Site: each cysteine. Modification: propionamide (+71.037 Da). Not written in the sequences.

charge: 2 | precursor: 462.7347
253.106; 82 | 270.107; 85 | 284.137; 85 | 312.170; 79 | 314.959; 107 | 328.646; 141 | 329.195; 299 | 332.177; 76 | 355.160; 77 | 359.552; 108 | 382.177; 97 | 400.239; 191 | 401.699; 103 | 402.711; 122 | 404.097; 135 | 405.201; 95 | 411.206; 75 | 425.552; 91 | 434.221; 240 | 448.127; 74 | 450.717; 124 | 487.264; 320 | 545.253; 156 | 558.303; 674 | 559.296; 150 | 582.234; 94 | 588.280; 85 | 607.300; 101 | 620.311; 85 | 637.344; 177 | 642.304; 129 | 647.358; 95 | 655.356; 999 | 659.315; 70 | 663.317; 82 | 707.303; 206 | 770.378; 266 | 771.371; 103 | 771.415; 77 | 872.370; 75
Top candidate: GPDPASAPGR
Confidence: 99%
Formula: C38H61N13O14 | Mass error: +9.5 ppm | Share of listed intensity explained: 49% | Bonds covered: 6 of 9 | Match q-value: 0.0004 | Termini: one end was not made by the enzyme | Residues the ladder does not order: S6-A7, P8-R10
Annotation: 270.107: b3, 312.170: y3-NH3, 329.195: y3, 434.221: y9^2, 487.264: y5, 558.303: y6, 637.344: y7-H2O, 655.356: y7, 770.378: y8

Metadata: The sample material stems from Homo sapiens. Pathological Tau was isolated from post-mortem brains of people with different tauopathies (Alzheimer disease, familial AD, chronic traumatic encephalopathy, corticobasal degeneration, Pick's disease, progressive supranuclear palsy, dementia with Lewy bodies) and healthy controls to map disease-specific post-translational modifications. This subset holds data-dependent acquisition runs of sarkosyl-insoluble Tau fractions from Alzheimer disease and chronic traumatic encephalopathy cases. Proteins were cut into peptides with trypsin. Mass spectrometer used: timsTOF Pro.